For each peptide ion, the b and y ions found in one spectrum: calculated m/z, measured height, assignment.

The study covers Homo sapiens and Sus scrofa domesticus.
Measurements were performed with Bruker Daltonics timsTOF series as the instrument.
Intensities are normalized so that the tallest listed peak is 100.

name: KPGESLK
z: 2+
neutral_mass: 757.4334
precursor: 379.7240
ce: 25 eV
masses: [347.229,476.271,499.251,533.293,612.335,630.346]
heights: [15,23,27,22,26,100]
assignment: ["y3","y4","b5","y5","b6","y6"]

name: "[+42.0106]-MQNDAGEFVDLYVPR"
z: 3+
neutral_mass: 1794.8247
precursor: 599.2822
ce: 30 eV
masses: [272.172,302.117,371.240,416.160,531.187,534.303,602.224,647.388,659.245,762.414,788.288,861.483,1008.551,1194.615]
heights: [80,44,50,53,38,100,27,44,53,94,42,32,23,46]
assignment: ["y2","b2","y3","b3","b4","y4","b5","y5","b6","y6","b7","y7","y8","y10"]

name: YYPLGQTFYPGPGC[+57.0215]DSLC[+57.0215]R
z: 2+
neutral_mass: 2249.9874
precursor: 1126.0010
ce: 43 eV
masses: [424.187,535.266,594.292,650.293,722.351,823.398,867.345,970.467,1021.419,1118.472,1133.530]
heights: [71,48,10,47,58,77,10,67,52,22,100]
assignment: ["b3","y4","b5","y5","b6","b7","y7","b8","y9","y10","b9"]

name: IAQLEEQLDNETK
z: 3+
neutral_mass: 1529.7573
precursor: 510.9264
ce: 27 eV
masses: [248.160,313.187,377.203,426.271,488.733,491.246,555.314,606.273,684.356,719.357,812.415,847.416,976.458,1105.501,1218.585]
heights: [54,46,47,36,43,24,29,100,46,33,21,29,12,19,40]
assignment: ["y2","b3","y3","b4","y8++","y4","b5","y5","b6","y6","b7","y7","y8","y9","y10"]

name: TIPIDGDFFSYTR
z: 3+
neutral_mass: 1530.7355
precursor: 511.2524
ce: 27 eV
masses: [425.276,439.230,526.262,659.309,673.330,712.351,820.399,859.420,992.447,1107.474]
heights: [73,35,75,100,46,26,62,38,63,46]
assignment: ["b4","y3","y4","y11++","y5","b7","y6","b8","y8","y9"]

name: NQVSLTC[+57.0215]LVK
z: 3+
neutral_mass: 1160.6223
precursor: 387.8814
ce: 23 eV
masses: [243.109,246.181,342.177,359.265,429.209,519.296,620.344,820.460]
heights: [54,71,70,65,39,80,100,35]
assignment: ["b2","y2","b3","y3","b4","y4","y5","y7"]

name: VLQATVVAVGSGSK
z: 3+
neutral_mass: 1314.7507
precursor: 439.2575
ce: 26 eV
masses: [234.145,291.166,341.218,378.198,412.255,435.220,513.303,534.288,552.306,605.325,612.372,704.394,711.440,803.462,904.510,975.547]
heights: [34,32,26,22,28,69,32,33,20,100,19,69,19,19,13,19]
assignment: ["y2","y3","b3","y4","b4","y5","b5","y6","y12++","y7","b6","y8","b7","y9","y10","y11"]

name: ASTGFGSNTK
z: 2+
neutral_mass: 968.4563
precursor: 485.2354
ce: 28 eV
masses: [449.235,506.257,521.235,653.325,710.347,811.394,898.427]
heights: [21,100,24,26,73,25,39]
assignment: ["y4","y5","b6","y6","y7","y8","y9"]

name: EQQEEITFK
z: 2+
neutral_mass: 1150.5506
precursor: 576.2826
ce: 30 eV
masses: [294.181,386.167,395.229,508.313,515.210,637.356,766.398,894.457]
heights: [98,92,87,87,51,100,84,51]
assignment: ["y2","b3","y3","y4","b4","y5","y6","y7"]

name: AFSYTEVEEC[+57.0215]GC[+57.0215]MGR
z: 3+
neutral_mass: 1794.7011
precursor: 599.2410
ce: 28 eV
masses: [219.113,232.140,306.145,363.181,435.157,523.212,549.212,580.233,699.298,740.264,798.367,869.306,927.409,998.349,1097.417]
heights: [37,25,42,80,51,41,66,100,28,29,35,58,19,36,22]
assignment: ["b2","y2","b3","y3","y7++","y4","y9++","y5","b6","y6","b7","y7","b8","y8","y9"]

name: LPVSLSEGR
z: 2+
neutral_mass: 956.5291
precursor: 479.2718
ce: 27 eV
masses: [232.140,361.183,397.245,448.215,510.329,561.299,648.331,747.400,844.452]
heights: [17,17,2,8,7,15,100,47,11]
assignment: ["y2","y3","b4","y4","b5","y5","y6","y7","y8"]

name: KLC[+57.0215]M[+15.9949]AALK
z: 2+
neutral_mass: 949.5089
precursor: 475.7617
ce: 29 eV
masses: [242.186,260.197,331.234,402.217,549.252,549.307,620.289,691.327,709.337,804.411,822.421]
heights: [53,66,41,59,100,57,20,98,64,41,50]
assignment: ["b2","y2","y3","b3","b4","y5","b5","b6","y6","b7","y7"]